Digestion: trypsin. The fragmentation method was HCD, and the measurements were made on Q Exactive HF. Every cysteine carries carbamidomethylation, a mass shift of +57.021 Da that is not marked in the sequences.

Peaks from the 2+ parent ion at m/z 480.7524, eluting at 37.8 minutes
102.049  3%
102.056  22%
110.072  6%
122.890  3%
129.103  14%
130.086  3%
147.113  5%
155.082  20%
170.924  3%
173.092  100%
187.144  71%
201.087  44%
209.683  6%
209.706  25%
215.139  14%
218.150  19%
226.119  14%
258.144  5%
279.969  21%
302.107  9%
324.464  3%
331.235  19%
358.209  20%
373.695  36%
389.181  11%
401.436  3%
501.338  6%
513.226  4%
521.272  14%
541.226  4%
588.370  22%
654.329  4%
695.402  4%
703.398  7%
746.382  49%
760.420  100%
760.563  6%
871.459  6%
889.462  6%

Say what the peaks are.
102.06: immonium E, 129.10: y1-H2O+, 130.09: y1-NH3+, 147.11: y1+, 173.09: a2+, 201.09: b2+, 218.15: y2+, 258.14: int. SGI, 331.24: y3+, 501.34: y5+, 588.37: y6+, 703.40: y7+, 760.42: y8+, 871.46: y9-H2O+, 889.46: y9+

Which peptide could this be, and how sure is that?
1. AEGDSGILAK (firm)